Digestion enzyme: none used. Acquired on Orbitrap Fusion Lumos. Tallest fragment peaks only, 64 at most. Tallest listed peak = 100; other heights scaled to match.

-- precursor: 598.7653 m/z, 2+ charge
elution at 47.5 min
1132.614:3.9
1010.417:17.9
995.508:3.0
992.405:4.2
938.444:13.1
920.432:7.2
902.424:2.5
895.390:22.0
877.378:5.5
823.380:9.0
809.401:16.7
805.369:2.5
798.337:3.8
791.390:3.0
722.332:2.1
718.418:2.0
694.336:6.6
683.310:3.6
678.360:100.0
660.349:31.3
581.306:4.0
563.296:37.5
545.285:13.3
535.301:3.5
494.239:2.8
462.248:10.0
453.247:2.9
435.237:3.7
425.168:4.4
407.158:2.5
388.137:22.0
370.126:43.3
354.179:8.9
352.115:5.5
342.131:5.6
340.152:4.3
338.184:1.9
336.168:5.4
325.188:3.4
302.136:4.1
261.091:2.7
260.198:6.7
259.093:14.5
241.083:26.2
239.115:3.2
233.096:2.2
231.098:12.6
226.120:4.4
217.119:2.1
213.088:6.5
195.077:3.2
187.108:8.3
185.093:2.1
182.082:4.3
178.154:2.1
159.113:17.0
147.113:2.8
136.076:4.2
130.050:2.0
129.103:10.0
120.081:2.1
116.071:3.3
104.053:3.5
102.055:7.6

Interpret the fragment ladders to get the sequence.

The precursor at m/z 598.7653, charge 2+, has a neutral mass of 1195.516 Da.

y series | from C-terminus | start H2O + H+ (19.018):
y1 116.071: +97.053 = P
y2 217.119: +101.048 = T
y3 354.179: +137.060 = H
y4 453.247: +99.068 = V
y5 581.306: +128.059 = Q
y6 678.360: +97.054 = P
y7 809.401: +131.041 = M
y8 938.444: +129.043 = E
Remaining mass between the last y ion and MH+: 258.08 = possibly E + E

From a start of one proton (1.007), the b ions read from the N-terminal end:
b2 259.093: +258.086 = possibly E + E
b3 388.137: +129.044 = E

The steps fix <gap 258.086>EMPQVHTP, where a mass stands for residues that they leave open.

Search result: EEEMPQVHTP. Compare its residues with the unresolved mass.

258.086 Da is EE, whose residues add up to 258.085.
The whole peptide comes to 1195.518 Da, against 1195.516 measured.

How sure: confident, 99%
Fragment annotation: {"116.071": "y1+", "217.119": "y2+", "354.179": "y3+", "453.247": "y4+", "581.306": "y5+", "678.360": "y6+", "809.401": "y7+", "938.444": "y8+", "259.093": "b2+", "388.137": "b3+", "336.168": "y3-H2O+", "435.237": "y4-H2O+", "563.296": "y5-H2O+", "660.349": "y6-H2O+", "791.390": "y7-H2O+", "920.432": "y8-H2O+", "241.083": "b2-H2O+", "370.126": "b3-H2O+", "102.055": "a1+", "231.098": "a2+", "226.120": "internal-PQ", "233.096": "internal-EM-CO", "239.115": "internal-HT", "261.091": "internal-EM", "325.188": "internal-PQV", "338.184": "internal-VHT", "462.248": "internal-PQVH", "104.053": "immonium M"}